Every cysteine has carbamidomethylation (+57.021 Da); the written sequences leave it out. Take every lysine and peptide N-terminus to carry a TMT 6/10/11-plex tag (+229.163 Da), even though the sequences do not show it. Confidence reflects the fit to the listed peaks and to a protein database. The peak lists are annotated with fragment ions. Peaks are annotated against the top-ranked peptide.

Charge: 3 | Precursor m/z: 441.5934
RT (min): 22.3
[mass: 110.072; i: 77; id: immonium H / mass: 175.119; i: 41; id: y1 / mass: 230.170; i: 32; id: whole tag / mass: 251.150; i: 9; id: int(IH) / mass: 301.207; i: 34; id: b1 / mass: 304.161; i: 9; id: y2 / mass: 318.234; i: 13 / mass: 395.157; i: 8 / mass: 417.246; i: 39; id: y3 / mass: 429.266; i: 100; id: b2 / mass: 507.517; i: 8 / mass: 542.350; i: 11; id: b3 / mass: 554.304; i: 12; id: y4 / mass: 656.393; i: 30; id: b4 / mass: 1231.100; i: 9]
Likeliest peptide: AQINIHLER
Probability: 0.99
PTMs: only the fixed ones; Chemical formula: C55[13C]4H100N17[15N]O16; Share of listed intensity explained: 91%; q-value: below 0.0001; From protein: Lysosome membrane protein 2 isoform X1 (scarb2b, A0A2R8Q7M1); Location: 391-399; Protein's organism: Danio rerio; Residues the ladder does not order: none

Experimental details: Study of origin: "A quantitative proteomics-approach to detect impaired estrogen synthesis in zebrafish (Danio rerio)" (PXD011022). The specimen is from Danio rerio. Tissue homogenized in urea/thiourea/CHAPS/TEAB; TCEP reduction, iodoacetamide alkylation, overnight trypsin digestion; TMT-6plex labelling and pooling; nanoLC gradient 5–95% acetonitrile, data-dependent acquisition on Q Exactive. Recorded for this sample: material: testis; time: 21 days exposure. For digestion, trypsin was used. Acquisition instrument: Q Exactive.